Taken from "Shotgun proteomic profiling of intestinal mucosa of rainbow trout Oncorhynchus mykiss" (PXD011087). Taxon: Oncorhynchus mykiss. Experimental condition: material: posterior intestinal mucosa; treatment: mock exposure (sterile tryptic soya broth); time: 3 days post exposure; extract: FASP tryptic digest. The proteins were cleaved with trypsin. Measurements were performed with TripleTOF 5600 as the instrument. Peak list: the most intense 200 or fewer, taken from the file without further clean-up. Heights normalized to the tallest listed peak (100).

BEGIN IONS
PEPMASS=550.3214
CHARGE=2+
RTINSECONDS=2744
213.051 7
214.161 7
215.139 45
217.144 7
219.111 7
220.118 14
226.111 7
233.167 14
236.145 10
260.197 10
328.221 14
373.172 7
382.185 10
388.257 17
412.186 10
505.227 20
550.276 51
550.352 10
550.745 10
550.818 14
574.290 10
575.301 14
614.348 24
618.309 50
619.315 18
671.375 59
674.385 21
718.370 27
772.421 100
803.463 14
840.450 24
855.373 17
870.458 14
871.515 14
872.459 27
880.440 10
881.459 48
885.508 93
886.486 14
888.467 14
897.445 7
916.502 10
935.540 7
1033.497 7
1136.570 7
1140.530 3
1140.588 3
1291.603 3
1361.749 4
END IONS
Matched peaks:
ion	m/z
y2	260.197
y3	388.257
y5	614.348
y6	671.375
y7	772.421
y8	885.508
b2	215.139
b3	328.221
b8	840.450
int. GPEQ	412.186
Peptide: TLLTGPEQLK
Confidence: 0.99
PTMs: none
Theoretical neutral mass: 1098.6285 Da
Mass error: -0.2 ppm
Backbone bonds with an ion: 6 of 9
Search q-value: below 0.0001
Neutral mass: 1098.628 Da